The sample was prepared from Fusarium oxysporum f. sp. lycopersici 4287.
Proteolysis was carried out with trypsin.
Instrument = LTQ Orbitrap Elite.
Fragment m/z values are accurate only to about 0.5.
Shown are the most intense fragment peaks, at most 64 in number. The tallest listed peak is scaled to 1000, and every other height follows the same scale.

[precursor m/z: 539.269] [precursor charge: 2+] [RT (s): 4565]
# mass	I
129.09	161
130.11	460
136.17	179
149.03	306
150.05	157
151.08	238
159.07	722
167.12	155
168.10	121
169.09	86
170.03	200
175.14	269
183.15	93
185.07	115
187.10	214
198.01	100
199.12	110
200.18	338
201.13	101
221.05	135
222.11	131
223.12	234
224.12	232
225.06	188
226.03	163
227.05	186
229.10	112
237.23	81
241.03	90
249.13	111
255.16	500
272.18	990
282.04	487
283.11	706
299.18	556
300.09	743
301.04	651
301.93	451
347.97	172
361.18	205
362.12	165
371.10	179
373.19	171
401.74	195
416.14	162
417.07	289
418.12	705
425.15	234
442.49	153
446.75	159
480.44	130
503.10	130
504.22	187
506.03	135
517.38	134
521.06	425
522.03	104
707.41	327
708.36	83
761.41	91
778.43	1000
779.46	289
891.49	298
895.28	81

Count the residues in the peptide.
8 residues in total.

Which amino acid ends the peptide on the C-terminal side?
Arginine, i.e. R.

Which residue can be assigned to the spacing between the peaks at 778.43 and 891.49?
The two peaks differ by 113.06; this matches leucine or isoleucine (L/I), residue mass 113.08.

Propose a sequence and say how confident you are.
WLAWMTNR (confidence 99%)

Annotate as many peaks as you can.
175.14 y_1+ +R | 521.06 y_4+ +MTN | 707.41 y_5+ +W | 778.43 y_6+ +A | 891.49 y_7+ +L | 300.09 b_2+ +WL | 371.10 b_3+ +A | 373.19 y_3-NH3+ | 504.22 y_4-NH3+ | 282.04 b_2-H2O+ | 272.18 a_2+ | 761.41 y_6-NH3+ or a_6+ | 522.03 y_4+ isotope | 708.36 y_5+ isotope | 779.46 y_6+ isotope

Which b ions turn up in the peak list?
b2 and b3.

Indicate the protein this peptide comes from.
glucan endo-1,6-beta-glucosidase (FOXG_02921, A0A0J9UID5), residues 210 to 217.